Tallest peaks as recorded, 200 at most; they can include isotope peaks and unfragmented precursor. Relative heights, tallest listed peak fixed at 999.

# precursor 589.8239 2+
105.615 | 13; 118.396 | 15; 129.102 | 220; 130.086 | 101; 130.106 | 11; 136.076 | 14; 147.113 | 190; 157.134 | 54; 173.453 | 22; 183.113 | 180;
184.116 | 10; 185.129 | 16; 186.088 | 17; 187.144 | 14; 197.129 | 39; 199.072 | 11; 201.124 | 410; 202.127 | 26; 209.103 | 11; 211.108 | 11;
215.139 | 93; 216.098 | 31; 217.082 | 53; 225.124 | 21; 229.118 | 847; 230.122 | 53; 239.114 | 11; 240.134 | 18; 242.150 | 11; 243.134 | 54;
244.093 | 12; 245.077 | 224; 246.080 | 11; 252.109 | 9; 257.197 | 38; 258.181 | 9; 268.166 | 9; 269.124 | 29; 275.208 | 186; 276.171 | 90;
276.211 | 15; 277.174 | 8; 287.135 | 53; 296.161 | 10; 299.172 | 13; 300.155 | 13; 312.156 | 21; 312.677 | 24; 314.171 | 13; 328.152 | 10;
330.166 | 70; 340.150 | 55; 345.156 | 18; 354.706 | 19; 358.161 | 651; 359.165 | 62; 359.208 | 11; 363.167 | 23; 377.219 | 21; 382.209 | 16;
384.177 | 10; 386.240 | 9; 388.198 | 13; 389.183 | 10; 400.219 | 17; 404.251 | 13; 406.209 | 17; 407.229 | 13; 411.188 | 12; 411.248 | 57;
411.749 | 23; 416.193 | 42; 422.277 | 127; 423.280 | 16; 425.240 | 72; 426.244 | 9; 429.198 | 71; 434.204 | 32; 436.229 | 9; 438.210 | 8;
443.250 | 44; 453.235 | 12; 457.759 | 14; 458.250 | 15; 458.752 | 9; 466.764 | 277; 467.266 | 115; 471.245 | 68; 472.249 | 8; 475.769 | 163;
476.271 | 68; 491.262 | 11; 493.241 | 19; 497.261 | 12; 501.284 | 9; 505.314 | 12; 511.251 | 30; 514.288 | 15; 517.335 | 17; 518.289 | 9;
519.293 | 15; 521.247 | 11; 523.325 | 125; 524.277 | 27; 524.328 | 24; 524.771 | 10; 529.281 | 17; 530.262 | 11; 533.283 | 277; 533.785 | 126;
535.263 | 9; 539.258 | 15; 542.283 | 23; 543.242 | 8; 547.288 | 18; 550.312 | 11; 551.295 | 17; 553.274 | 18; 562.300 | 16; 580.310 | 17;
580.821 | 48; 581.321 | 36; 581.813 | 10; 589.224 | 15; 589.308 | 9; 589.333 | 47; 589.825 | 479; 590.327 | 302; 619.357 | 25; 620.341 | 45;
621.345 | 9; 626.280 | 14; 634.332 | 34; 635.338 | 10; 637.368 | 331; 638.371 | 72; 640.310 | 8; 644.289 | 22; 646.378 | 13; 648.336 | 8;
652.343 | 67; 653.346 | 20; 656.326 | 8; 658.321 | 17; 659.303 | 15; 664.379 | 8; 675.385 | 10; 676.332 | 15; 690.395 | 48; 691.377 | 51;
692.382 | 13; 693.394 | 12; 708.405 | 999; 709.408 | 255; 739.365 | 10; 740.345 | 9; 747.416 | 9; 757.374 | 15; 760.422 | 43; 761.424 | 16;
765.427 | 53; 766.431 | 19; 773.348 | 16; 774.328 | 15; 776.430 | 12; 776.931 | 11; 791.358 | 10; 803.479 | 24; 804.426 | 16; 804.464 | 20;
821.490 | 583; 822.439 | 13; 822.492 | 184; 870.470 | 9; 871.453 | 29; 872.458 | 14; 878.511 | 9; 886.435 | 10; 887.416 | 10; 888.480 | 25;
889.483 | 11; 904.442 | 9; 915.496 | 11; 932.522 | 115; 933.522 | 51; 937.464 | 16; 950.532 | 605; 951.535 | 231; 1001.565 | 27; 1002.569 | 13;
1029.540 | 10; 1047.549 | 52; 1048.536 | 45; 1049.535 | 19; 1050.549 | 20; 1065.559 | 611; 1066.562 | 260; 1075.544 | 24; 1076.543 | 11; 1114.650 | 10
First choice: LDELANTFKK
Match confidence: secure, 99%
Modified residues: none
Monoisotopic mass: 1177.6343 Da
Precursor error: -0.9 ppm
Bonds covered: 9 of 9
Source protein: Oxidoreductase, YkgE/YkgF-like (SMUL_1318, A0AA86ALB8)
Observed mass: 1177.633 Da
Ion assignments: 147.113 y1, 275.208 y2, 422.277 y3, 523.325 y4, 637.368 y5, 708.405 y6, 354.706 y6²⁺, 821.490 y7, 411.248 y7²⁺, 950.532 y8, 475.769 y8²⁺, 1065.559 y9, 533.283 y9²⁺, 229.118 b2, 358.161 b3, 471.245 b4, 542.283 b5, 656.326 b6, 757.374 b7, 904.442 b8, 129.102 y1-H2O, 130.086 y1-NH3, 257.197 y2-H2O, 258.181 y2-NH3, 505.314 y4-H2O, 619.357 y5-H2O, 620.341 y5-NH3, 690.395 y6-H2O, 691.377 y6-NH3, 803.479 y7-H2O, 804.464 y7-NH3, 932.522 y8-H2O, 466.764 y8-H2O²⁺, 1047.549 y9-H2O, 1048.536 y9-NH3, 524.771 y9-NH3²⁺, 211.108 b2-H2O, 340.150 b3-H2O, 453.235 b4-H2O, 524.277 b5-H2O, 739.365 b7-H2O, 740.345 b7-NH3, 886.435 b8-H2O, 887.416 b8-NH3, 201.124 a2, 330.166 a3, 443.250 a4, 514.288 a5, 580.821 precursor-H2O²⁺, 589.825 precursor²⁺, 157.134 internal LA-CO, 185.129 internal LA, 186.088 internal AN, 216.098 internal NT, 217.082 internal DE-CO, 225.124 internal EL-H2O, 243.134 internal EL, 245.077 internal DE, 269.124 internal ANT-H2O, 276.171 internal FK, 287.135 internal ANT, 296.161 internal ELA-H2O, 299.172 internal LAN, 314.171 internal ELA, 345.156 internal NTF-H2O, 359.208 internal TFK-H2O, 363.167 internal NTF, 377.219 internal TFK, 400.219 internal LANT, 429.198 internal DELA, 434.204 internal ANTF, 491.262 internal NTFK, 130.106 y1-H2O+i, 202.127 a2+i, 230.122 b2+i, 246.080 internal DE+i, 276.211 y2+i, 277.174 internal FK+i, 359.165 b3+i, 411.749 y7²⁺+i, 423.280 y3+i, 467.266 y8-H2O²⁺+i, 472.249 b4+i, 476.271 y8²⁺+i, 524.328 y4+i, 533.785 y9²⁺+i, 581.321 precursor-H2O²⁺+i, 590.327 precursor²⁺+i, 621.345 y5-NH3+i, 638.371 y5+i, 692.382 y6-NH3+i, 709.408 y6+i, 822.492 y7+i, 933.522 y8-H2O+i, 951.535 y8+i, 1049.535 y9-NH3+i, 1066.562 y9+i
Probable co-eluting peptide: ITHNSVILQNEIEKK/3 at m/z 589.33, with 215.139 b2, 404.251 y3, 517.335 y4, 553.274 b5, 646.378 y5, 652.343 b6, 760.422 y6, 765.427 b7, 878.511 b8, 888.480 y7, 1001.565 y8, 1114.650 y9

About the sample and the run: The study's record names Sulfurospirillum multivorans and Sulfurospirillum cavolei NBRC 109482. The sample: material: cells; extract: crude extract, short SDS gel cleanup. Digestion protease: trypsin. Mass spectrometer: Orbitrap Fusion. Fragmentation method: HCD.